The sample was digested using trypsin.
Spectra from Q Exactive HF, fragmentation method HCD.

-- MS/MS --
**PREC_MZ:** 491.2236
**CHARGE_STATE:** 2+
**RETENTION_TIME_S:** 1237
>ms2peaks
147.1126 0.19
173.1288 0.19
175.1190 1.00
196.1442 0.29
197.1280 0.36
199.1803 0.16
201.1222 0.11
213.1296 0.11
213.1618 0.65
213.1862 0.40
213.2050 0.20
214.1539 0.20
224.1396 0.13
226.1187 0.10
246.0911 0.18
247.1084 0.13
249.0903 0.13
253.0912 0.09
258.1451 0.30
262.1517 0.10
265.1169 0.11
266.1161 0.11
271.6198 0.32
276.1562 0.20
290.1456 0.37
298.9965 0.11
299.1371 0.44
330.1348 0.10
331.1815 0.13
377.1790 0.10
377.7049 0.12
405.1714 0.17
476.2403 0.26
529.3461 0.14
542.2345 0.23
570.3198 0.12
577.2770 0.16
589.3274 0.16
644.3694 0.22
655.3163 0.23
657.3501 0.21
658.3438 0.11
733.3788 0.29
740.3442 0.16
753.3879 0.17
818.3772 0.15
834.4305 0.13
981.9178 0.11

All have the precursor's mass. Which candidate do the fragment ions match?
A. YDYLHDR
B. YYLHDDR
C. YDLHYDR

B, peptide YYLHDDR. Count of matched b and y ions: 3 for A, 8 for B and 3 for C.

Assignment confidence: 99%
Fragment annotation:
ion	m/z
y1+	175.1190
y4++	271.6198
y2+	290.1456
a2+	299.1371
y3+	405.1714
y4+	542.2345
b4+	577.2770
y5+	655.3163
y6+	818.3772